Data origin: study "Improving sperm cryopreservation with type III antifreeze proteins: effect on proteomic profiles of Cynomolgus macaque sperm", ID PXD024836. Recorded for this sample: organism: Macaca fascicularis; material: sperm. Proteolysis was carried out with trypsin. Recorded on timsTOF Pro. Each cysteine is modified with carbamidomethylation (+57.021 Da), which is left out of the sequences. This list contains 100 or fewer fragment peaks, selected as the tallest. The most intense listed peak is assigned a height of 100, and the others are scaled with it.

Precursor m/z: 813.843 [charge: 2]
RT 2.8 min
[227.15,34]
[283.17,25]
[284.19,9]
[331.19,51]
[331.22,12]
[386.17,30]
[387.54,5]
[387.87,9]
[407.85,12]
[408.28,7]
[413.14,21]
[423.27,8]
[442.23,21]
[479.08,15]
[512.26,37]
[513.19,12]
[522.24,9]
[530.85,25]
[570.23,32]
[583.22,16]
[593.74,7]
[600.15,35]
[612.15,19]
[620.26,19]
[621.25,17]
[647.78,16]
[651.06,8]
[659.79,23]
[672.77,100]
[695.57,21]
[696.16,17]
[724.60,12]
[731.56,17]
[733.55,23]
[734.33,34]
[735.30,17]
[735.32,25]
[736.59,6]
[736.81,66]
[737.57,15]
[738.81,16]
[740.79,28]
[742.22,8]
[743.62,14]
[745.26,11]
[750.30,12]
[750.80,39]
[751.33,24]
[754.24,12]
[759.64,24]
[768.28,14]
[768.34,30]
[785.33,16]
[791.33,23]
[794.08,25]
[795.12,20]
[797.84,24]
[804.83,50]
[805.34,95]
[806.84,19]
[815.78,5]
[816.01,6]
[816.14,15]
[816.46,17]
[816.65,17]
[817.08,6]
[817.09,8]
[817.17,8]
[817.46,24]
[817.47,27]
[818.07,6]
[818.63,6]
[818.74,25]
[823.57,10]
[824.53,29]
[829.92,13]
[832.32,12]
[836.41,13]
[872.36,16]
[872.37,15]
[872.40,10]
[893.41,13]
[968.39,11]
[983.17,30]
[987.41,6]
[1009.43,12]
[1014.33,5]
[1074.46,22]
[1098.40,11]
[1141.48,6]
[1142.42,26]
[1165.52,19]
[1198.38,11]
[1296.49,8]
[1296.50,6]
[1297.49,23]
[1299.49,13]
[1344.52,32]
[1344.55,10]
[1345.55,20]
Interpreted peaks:
331.19,y3
620.26,y5
734.33,y6
1344.52,y11
672.77,y11^2+
736.81,y12^2+
785.33,y13^2+
893.41,b8
1296.50,b11
740.79,b13^2+
442.23,y4-H2O
968.39,y8-H2O
522.24,b5-H2O
804.83,precursor-H2O^2+
805.34,precursor-NH3^2+
Shortlist: {"GPKPCTDHNCEPSK": "90%"}
Modifications: only the fixed ones; Share of listed intensity explained: 28%; Bond coverage: 7 of 13; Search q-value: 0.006; Observed mass: 1625.671 Da; Residues whose order the peaks leave open: P4-H8, C10-E11, P12-S13